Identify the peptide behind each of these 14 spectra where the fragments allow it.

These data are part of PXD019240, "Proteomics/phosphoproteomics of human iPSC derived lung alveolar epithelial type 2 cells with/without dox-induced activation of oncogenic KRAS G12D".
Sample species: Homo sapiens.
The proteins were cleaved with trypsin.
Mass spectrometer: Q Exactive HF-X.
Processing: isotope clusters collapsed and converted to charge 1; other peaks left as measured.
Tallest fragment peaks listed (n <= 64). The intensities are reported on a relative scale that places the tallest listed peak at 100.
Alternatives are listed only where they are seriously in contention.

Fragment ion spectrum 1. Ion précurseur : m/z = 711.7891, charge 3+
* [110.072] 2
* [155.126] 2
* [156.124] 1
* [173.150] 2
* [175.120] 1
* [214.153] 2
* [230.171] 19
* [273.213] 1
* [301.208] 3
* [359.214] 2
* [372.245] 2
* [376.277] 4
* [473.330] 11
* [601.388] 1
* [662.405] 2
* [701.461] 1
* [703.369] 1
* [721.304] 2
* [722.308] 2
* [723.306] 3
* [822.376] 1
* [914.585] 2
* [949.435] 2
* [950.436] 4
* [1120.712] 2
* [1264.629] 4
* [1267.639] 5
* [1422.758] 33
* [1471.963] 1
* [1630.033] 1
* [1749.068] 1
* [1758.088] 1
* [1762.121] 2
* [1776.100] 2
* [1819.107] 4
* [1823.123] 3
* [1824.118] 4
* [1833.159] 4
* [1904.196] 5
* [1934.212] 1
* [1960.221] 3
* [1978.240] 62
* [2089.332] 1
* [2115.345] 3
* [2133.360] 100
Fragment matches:
376.277: y1 +K[+229.1629]
662.405: y4 +SAQ
1120.712: y6 +TK[+229.1629]
1762.121: y11
1833.159: y12 +A
301.208: b1 +[+229.1629]-A
372.245: b2 +A
914.585: b6
1471.963: b9 +VTK[+229.1629]
1630.033: b11 +SA
1758.088: b12 +Q
601.388: y7-H2O++
273.213: a1
2133.360: precursor
230.171: intact tag
Peptide matches:
#1 [+229.1629]-AAGAGK[+229.1629]VTK[+229.1629]SAQK[+229.1629]: 0.90

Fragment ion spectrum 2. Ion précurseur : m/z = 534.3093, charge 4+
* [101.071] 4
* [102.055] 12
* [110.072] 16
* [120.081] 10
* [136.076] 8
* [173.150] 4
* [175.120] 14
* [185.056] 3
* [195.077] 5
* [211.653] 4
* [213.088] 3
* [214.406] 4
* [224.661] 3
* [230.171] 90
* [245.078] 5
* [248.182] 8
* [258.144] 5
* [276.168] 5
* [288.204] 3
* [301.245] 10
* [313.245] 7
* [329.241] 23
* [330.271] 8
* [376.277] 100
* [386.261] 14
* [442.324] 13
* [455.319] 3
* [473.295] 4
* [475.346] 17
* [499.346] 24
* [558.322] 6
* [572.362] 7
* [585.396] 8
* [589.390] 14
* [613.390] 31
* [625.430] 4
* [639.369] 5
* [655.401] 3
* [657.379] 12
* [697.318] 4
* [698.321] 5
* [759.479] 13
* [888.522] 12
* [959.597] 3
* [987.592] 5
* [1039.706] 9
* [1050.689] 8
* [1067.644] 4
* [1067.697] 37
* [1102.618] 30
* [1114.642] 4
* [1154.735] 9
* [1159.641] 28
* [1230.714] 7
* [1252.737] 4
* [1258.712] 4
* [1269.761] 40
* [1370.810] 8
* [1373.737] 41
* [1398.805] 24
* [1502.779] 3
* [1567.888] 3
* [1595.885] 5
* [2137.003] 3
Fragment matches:
376.277: y1 +K[+229.1629]
475.346: y2 +V
589.390: y3 +N
329.241: b1 +[+229.1629]-V
442.324: b2 +L
499.346: b3 +G
613.390: b4 +N
1067.697: b6 +PK[+229.1629]
1154.735: b7 +S
1269.761: b8 +D
1398.805: b9 +E
572.362: y3-NH3
1252.737: b8-NH3
1595.885: b11-CH4SO
301.245: a1
585.396: a4
1039.706: a6
1370.810: a9
245.078: DE internal
455.319: PK[+229.1629] internal
657.379: PK[+229.1629]SD internal
102.055: Imm-E
230.171: intact tag
Peptide matches:
#1 [+229.1629]-VLGNPK[+229.1629]SDEM[+15.9949]NVK[+229.1629]: 0.99

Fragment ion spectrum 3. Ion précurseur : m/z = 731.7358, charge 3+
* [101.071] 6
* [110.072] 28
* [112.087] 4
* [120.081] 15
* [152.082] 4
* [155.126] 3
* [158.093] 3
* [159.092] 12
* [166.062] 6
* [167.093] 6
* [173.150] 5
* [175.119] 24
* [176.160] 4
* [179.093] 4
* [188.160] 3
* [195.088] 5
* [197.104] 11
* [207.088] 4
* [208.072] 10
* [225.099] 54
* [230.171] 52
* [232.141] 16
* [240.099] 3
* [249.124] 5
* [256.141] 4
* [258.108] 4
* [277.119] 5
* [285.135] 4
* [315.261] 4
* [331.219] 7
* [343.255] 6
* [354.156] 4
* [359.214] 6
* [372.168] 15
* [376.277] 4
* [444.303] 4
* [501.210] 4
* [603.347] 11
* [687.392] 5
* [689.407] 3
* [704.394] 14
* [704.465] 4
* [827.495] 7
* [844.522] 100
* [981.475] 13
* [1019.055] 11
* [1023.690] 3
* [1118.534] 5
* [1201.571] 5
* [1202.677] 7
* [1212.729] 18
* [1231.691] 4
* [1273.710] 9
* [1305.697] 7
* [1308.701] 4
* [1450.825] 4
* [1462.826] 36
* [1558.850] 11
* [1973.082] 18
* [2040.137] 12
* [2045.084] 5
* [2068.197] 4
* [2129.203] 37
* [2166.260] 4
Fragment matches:
175.119: y1 +R
1212.729: y8
359.214: b1 +[+229.1629]-E
981.475: b7
1118.534: b8 +H
158.093: y1-NH3
331.219: a1
110.072: Imm-H
112.087: Imm-R-NH3
120.081: Imm-F
230.171: intact tag
Peptide matches:
#1 [+229.1629]-EVSSSFDHVIK[+229.1629]ETTR: 0.90

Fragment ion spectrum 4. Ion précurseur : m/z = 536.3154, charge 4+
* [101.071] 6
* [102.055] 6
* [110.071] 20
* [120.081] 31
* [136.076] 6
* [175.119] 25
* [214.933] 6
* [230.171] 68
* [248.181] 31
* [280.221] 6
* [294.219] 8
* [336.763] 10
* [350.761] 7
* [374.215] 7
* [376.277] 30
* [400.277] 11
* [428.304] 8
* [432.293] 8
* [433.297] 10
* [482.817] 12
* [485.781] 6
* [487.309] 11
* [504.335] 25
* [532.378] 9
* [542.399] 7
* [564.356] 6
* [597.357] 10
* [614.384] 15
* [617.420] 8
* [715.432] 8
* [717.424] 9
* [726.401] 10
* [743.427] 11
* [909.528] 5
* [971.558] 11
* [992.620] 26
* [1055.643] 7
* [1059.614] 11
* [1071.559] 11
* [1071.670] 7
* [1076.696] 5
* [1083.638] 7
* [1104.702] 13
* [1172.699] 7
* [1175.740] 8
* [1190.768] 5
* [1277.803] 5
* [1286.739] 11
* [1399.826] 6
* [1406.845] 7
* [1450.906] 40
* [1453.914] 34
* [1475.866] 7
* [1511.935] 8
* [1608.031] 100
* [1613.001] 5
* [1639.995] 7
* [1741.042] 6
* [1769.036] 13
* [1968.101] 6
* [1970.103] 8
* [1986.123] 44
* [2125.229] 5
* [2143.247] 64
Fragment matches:
175.119: y1 +R
374.215: y3 +AQ
1059.614: y7
1172.699: y8 +L
1286.739: y9 +N
1399.826: y10 +I
614.384: b3 +[+229.1629]-LRD
743.427: b4 +E
485.781: b6++ +IN
1083.638: b7 +L
1511.935: b9 +AK[+229.1629]
1639.995: b10 +Q
1769.036: b11 +E
971.558: y6-NH3
597.357: b3-NH3
726.401: b4-NH3
715.432: a4
1055.643: a7
1741.042: a11
101.071: Imm-Q
102.055: Imm-E
230.171: intact tag
Peptide matches:
#1 [+229.1629]-LRDEINLAK[+229.1629]QEAQR: 0.99

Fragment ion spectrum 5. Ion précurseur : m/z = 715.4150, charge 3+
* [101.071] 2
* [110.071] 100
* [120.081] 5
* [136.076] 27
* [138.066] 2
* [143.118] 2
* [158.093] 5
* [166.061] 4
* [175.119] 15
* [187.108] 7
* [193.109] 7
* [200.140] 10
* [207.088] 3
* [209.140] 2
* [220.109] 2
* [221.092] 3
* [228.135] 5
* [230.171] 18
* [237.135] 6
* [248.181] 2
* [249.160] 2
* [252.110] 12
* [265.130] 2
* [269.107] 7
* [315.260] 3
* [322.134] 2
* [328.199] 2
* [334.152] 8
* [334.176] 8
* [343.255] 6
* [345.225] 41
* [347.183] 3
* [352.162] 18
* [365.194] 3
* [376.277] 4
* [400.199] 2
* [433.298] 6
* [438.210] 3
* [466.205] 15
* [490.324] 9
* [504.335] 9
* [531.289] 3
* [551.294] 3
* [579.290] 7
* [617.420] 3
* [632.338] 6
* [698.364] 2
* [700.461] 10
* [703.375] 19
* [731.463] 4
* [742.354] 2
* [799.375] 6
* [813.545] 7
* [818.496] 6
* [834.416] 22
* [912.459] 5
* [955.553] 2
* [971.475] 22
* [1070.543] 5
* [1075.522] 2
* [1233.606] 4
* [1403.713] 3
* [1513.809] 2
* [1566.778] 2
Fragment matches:
376.277: y1 +K[+229.1629]
433.298: y2 +G
504.335: y3 +A
617.420: y4 +L
731.463: y5 +N
818.496: y6 +S
955.553: y7 +H
343.255: b1 +[+229.1629]-L
490.324: b2 +F
700.461: b4 +PL
813.545: b5 +I
315.260: a1
101.071: Imm-Q
110.071: Imm-H
120.081: Imm-F
230.171: intact tag
Peptide matches:
#1 [+229.1629]-LFPLIQTM[+15.9949]HSNLAGK[+229.1629]: 0.99

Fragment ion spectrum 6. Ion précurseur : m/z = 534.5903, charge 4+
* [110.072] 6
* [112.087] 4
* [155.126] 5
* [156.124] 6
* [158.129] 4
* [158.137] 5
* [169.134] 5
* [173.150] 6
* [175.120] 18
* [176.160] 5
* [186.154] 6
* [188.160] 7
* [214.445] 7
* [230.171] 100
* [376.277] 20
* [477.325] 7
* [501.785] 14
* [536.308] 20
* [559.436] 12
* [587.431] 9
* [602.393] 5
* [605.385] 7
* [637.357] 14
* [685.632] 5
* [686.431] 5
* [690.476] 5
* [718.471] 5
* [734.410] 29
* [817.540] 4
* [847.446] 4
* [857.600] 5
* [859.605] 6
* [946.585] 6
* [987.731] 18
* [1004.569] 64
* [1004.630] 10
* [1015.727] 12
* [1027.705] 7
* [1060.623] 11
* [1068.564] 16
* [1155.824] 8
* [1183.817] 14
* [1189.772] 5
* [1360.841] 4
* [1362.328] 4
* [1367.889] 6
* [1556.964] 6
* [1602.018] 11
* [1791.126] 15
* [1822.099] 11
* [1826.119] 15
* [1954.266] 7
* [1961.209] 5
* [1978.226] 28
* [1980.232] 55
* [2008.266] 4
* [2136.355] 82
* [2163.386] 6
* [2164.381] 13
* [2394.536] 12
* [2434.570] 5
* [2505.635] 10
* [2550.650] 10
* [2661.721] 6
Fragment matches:
376.277: y1 +K[+229.1629]
477.325: y2 +T
605.385: y3 +Q
1189.772: y6 +NIK[+229.1629]
587.431: b1 +[+229.1629]-K[+229.1629]
718.471: b2 +M
817.540: b3 +V
946.585: b4 +E
1060.623: b5 +N
559.436: a1
690.476: a2
230.171: intact tag
Peptide matches:
#1 [+229.1629]-K[+229.1629]MVENIK[+229.1629]QTK[+229.1629]: 0.90

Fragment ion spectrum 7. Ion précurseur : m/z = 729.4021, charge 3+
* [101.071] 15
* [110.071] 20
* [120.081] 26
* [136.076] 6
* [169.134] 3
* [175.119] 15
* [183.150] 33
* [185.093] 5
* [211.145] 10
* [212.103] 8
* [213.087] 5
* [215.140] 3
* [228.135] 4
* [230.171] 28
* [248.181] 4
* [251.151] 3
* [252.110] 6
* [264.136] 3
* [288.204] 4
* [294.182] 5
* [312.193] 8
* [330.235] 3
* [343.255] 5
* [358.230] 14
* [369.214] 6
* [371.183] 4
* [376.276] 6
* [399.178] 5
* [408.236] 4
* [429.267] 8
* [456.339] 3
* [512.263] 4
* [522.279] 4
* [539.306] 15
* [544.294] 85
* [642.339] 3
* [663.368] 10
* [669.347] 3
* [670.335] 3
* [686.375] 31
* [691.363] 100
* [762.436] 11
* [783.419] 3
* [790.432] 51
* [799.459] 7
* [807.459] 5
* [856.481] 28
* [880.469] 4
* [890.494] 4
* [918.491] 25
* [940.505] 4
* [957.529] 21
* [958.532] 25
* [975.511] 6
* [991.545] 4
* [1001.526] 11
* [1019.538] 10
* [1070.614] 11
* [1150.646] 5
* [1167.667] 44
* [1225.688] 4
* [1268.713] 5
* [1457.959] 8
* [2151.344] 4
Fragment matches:
175.119: y1 +R
288.204: y2 +I
539.306: y5 +GGH
686.375: y6 +F
799.459: y7 +I
856.481: y8 +G
957.529: y9 +T
1070.614: y10 +I
1167.667: y11 +P
1268.713: y12 +T
358.230: b1 +[+229.1629]-Q
429.267: b2 +A
544.294: b3 +D
691.363: b4 +F
790.432: b5 +V
918.491: b6 +Q
1019.538: b7 +T
408.236: y3-NH3
522.279: y5-NH3
669.347: y6-NH3
940.505: y9-NH3
1150.646: y11-NH3
1001.526: b7-H2O
330.235: a1
663.368: a4
762.436: a5
890.494: a6
991.545: a7
183.150: PI-CO internal
211.145: PI internal
215.140: IT internal
228.135: VQ internal
251.151: HI internal
252.110: GGH internal
294.182: TPI-H2O internal
312.193: TPI internal
369.214: PITG internal
399.178: FGGH internal
101.071: Imm-Q
110.071: Imm-H
120.081: Imm-F
230.171: intact tag
958.532: y9 isotope
Peptide matches:
#1 [+229.1629]-QADFVQTPITGIFGGHIR: 0.99

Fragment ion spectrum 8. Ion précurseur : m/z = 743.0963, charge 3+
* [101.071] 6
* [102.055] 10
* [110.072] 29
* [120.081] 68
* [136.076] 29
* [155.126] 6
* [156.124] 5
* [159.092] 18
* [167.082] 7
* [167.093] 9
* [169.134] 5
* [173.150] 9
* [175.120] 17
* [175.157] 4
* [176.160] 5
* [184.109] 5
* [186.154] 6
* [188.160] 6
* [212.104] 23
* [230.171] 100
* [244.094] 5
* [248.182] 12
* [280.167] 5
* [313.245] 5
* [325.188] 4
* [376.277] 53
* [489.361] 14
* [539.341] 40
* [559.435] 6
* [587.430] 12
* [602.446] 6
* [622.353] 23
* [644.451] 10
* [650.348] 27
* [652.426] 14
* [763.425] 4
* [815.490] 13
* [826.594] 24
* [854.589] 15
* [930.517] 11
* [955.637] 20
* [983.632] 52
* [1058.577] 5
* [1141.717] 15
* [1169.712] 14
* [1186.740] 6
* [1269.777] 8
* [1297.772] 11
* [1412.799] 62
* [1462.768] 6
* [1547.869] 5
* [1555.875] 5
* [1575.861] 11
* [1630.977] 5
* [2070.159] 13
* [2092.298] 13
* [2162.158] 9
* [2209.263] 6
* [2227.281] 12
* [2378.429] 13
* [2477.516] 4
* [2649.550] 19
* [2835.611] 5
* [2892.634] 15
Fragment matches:
376.277: y1 +K[+229.1629]
539.341: y2 +Y
652.426: y3 +I
815.490: y4 +Y
930.517: y5 +D
1058.577: y6 +Q
587.430: b1 +[+229.1629]-K[+229.1629]
644.451: b2 +G
854.589: b4 +PL
983.632: b5 +E
1169.712: b6 +W
1297.772: b7 +Q
1412.799: b8 +D
1575.861: b9 +Y
559.435: a1
826.594: a4
955.637: a5
1141.717: a6
1269.777: a7
1547.869: a9
2227.281: precursor
101.071: Imm-Q
102.055: Imm-E
136.076: Imm-Y
159.092: Imm-W
230.171: intact tag
Peptide matches:
#1 [+229.1629]-K[+229.1629]GPLEWQDYIYK[+229.1629]: 0.99

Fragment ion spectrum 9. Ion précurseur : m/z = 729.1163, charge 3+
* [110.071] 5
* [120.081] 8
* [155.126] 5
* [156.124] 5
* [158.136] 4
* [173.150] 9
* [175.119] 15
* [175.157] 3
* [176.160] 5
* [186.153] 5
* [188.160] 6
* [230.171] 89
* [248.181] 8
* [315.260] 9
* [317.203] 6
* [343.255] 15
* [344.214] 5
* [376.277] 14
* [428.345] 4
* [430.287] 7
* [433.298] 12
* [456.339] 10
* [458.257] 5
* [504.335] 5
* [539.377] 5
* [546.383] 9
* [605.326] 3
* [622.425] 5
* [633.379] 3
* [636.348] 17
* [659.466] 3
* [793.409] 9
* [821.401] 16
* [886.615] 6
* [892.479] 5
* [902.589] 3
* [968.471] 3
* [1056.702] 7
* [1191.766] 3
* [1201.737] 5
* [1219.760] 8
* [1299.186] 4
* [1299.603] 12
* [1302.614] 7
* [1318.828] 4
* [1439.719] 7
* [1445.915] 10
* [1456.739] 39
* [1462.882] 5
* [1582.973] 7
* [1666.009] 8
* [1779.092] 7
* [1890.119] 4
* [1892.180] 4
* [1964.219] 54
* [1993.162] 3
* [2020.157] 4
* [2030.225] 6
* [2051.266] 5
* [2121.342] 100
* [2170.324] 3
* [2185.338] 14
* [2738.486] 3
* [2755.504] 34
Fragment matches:
376.277: y1 +K[+229.1629]
433.298: y2 +G
546.383: y3 +I
659.466: y4 +I
902.589: y7 +VGS
1445.915: y10 +GK[+229.1629]E
1582.973: y11 +H
343.255: b1 +[+229.1629]-L
456.339: b2 +L
1666.009: y12-CH4SO
1779.092: y13-CH4SO
539.377: b3-CH4SO
1219.760: b7-CH4SO
633.379: b7-H2O++
1318.828: b8-CH4SO
1462.882: b10-CH4SO
315.260: a1
428.345: a2
2185.338: precursor
110.071: Imm-H
230.171: intact tag
Peptide matches:
#1 [+229.1629]-LLM[+15.9949]HGK[+229.1629]EVGSIIGK[+229.1629]: 0.90

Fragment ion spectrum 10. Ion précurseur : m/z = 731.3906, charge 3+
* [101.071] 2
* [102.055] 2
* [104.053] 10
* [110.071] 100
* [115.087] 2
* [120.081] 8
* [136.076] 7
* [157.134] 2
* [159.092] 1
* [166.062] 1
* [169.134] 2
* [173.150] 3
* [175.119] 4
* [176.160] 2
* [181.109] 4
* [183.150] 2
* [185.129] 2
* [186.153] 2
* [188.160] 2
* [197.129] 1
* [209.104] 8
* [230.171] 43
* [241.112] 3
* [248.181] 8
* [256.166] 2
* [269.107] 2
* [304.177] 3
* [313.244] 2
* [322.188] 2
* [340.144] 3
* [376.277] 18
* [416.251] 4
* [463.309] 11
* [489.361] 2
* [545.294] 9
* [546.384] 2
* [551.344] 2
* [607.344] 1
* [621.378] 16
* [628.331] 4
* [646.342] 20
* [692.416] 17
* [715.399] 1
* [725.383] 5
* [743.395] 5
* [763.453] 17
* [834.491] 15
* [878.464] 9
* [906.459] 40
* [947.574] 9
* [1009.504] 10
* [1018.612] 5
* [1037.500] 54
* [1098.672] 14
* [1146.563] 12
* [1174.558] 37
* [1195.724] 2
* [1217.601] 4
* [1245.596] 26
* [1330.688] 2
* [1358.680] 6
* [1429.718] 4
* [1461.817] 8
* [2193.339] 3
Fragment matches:
376.277: y1 +K[+229.1629]
463.309: y2 +S
621.378: y4 +AS
692.416: y5 +A
763.453: y6 +A
834.491: y7 +A
947.574: y8 +L
1018.612: y9 +A
416.251: b1 +[+229.1629]-W
545.294: b2 +E
646.342: b3 +T
743.395: b4 +P
906.459: b5 +Y
1037.500: b6 +M
1174.558: b7 +H
1245.596: b8 +A
1358.680: b9 +L
1429.718: b10 +A
628.331: b3-H2O
715.399: a4
878.464: a5
1009.504: a6
1146.563: a7
1217.601: a8
1330.688: a9
157.134: AL-CO internal
181.109: HA-CO internal
185.129: AL internal
209.104: HA internal
241.112: MH-CO internal
256.166: ALA internal
269.107: MH internal
322.188: HAL internal
340.144: MHA internal
102.055: Imm-E
104.053: Imm-M
110.071: Imm-H
136.076: Imm-Y
159.092: Imm-W
230.171: intact tag
Peptide matches:
#1 [+229.1629]-WETPYMHALAAAASSK[+229.1629]: 0.99

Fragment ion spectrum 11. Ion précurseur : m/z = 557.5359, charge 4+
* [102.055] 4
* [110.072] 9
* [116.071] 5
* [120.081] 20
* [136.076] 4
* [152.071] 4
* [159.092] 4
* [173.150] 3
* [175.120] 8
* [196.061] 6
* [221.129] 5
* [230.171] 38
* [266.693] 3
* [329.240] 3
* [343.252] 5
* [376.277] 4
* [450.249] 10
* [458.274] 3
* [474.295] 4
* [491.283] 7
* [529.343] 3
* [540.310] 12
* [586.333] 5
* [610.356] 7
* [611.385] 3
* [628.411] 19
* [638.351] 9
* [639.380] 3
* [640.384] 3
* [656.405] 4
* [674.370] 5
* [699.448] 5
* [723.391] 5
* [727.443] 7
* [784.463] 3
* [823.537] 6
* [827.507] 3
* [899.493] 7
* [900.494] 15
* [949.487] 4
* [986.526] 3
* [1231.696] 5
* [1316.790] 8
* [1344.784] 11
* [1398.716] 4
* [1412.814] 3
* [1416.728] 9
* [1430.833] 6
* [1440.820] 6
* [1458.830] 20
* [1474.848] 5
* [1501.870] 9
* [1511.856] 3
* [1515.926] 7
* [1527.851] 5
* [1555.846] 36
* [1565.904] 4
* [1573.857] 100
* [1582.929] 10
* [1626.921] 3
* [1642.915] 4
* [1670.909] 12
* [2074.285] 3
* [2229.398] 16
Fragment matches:
175.120: y1 +R
491.283: b3 +[+229.1629]-GFG
638.351: b4 +F
586.333: y6-CH4SO
723.391: y7-CH4SO
949.487: y9-CH4SO
610.356: a4
102.055: Imm-E
110.072: Imm-H
120.081: Imm-F
230.171: intact tag
Peptide matches:
#1 [+229.1629]-GFGFITFTNPEHASVAM[+15.9949]R: 0.60
#2 something unlisted: 0.40

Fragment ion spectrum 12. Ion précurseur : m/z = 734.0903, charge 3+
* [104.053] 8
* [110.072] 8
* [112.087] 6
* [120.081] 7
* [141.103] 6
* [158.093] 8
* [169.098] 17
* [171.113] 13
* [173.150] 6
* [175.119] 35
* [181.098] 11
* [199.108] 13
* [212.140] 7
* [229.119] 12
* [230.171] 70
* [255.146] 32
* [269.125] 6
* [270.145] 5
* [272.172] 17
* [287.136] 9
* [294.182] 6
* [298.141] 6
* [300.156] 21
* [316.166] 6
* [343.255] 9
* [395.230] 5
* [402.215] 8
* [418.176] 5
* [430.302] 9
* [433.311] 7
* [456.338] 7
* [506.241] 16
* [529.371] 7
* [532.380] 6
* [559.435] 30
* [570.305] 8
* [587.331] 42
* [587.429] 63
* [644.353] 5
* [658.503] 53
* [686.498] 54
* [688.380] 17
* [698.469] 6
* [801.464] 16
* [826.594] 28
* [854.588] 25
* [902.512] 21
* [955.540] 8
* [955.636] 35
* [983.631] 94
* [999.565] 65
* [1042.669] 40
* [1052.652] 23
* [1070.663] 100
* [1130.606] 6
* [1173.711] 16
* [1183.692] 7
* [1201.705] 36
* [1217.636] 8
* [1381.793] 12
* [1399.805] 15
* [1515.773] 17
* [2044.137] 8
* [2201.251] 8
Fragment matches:
175.119: y1 +R
272.172: y2 +P
587.331: y5 +PAF
688.380: y6 +T
801.464: y7 +L
902.512: y8 +T
999.565: y9 +P
1130.606: y10 +M
1217.636: y11 +S
587.429: b1 +[+229.1629]-K[+229.1629]
686.498: b2 +V
854.588: b4 +PA
983.631: b5 +E
1070.663: b6 +S
1201.705: b7 +M
1399.805: b9 +PT
158.093: y1-NH3
255.146: y2-NH3
402.215: y3-NH3
570.305: y5-NH3
1052.652: b6-H2O
1183.692: b7-H2O
1381.793: b9-H2O
559.435: a1
658.503: a2
826.594: a4
955.636: a5
1042.669: a6
1173.711: a7
141.103: PA-CO internal
169.098: PA internal
171.113: PT-CO internal
181.098: PT-H2O internal
199.108: PT internal
270.145: TPA internal
298.141: PAE internal
316.166: PAF internal
104.053: Imm-M
112.087: Imm-R-NH3
120.081: Imm-F
230.171: intact tag
Peptide matches:
#1 [+229.1629]-K[+229.1629]VPAESMPTLTPAFPR: 0.99

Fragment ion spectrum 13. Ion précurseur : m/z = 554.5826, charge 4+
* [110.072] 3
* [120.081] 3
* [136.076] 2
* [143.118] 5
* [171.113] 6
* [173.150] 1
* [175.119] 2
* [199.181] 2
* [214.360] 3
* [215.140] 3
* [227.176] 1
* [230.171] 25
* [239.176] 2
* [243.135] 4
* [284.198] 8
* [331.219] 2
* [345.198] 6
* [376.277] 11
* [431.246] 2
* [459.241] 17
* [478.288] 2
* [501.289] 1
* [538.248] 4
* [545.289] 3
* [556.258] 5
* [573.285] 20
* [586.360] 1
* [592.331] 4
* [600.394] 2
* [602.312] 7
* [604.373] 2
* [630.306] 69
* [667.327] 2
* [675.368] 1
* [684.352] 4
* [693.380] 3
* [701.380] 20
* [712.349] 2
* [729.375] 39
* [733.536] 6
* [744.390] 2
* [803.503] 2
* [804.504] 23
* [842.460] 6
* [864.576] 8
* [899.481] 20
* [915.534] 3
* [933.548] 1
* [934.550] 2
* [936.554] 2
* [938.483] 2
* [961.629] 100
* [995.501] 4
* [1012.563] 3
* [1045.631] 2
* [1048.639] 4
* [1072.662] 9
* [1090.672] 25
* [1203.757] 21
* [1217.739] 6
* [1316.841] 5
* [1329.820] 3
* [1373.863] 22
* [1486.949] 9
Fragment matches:
376.277: y1 +K[+229.1629]
733.536: y2 +K[+229.1629]
864.576: y3 +M
961.629: y4 +P
1090.672: y5 +E
1203.757: y6 +L
1316.841: y7 +L
1373.863: y8 +G
1486.949: y9 +I
586.360: y12+++ +NGV
345.198: b1 +[+229.1629]-D
459.241: b2 +N
573.285: b3 +N
630.306: b4 +G
729.375: b5 +V
842.460: b6 +I
899.481: b7 +G
1012.563: b8 +L
1072.662: y5-H2O
556.258: b3-NH3
712.349: b5-NH3
431.246: a2
545.289: a3
602.312: a4
701.380: a5
143.118: IG-CO internal
171.113: IG internal
199.181: LL-CO internal
215.140: LE-CO internal
227.176: LL internal
243.135: LE internal
284.198: IGL internal
230.171: intact tag
Peptide matches:
#1 [+229.1629]-DNNGVIGLLEPMK[+229.1629]K[+229.1629]: 0.99

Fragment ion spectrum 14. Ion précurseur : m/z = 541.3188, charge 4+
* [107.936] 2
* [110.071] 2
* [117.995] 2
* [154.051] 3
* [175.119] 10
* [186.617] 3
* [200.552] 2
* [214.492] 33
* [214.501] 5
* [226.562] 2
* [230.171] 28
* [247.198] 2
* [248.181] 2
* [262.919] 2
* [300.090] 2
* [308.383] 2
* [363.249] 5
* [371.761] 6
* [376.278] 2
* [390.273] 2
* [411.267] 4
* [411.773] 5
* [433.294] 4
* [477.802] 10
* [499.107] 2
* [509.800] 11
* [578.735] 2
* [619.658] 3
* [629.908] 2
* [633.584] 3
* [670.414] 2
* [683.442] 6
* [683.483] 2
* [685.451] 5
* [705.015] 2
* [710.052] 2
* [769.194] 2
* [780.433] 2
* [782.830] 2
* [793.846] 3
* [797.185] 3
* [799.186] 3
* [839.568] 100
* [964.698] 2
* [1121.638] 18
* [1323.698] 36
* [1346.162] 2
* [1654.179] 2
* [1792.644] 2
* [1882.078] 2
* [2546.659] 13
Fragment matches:
175.119: y1 +R
371.761: y4++ +PLK[+229.1629]
839.568: y5 +P
477.802: y6++ +D
411.267: b3++ +[+229.1629]-K[+229.1629]FS
1121.638: b7
1323.698: b9 +SD
363.249: y4-NH3++
411.773: y5-NH3++
230.171: intact tag
Peptide matches:
#1 [+229.1629]-K[+229.1629]FSAGGDSDPPLK[+229.1629]R: 0.90